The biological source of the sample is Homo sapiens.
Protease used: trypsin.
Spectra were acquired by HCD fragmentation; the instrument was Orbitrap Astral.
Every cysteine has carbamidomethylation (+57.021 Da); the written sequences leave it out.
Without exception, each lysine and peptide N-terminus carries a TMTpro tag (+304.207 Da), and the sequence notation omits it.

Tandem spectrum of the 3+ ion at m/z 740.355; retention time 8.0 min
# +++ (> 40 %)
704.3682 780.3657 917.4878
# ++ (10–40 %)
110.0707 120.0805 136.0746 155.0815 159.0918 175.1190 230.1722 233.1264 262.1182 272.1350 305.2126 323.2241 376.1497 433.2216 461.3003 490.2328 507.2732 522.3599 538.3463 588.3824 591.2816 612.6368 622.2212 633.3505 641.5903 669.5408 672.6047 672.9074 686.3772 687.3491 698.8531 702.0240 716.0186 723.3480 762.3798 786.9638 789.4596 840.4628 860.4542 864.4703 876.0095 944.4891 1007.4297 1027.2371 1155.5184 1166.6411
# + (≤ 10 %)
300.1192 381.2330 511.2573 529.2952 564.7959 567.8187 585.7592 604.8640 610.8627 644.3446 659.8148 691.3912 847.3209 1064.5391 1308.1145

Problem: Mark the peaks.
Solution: 175.1190 y1, 490.2328 y4, 591.2816 y5, 704.3682 y6, 860.4542 y8, 917.4878 y9, 1064.5391 y10, 507.2732 b2, 723.3480 b4, 780.3657 b5, 1155.5184 b8, 272.1350 y2-NH3, 687.3491 y6-NH3, 155.0815 GP internal, 262.1182 FGG internal, 376.1497 PYD internal, 120.0805 imm F, 136.0746 imm Y, 305.2126 cleaved tag

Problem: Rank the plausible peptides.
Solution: SDSEGPYDFGGVLTNSNR (confidence 99%)

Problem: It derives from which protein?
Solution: Protein SCAI (SCAI, Q8N9R8), residues 378 to 395.

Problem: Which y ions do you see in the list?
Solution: y1, y4, y5, y6, y8, y9 and y10.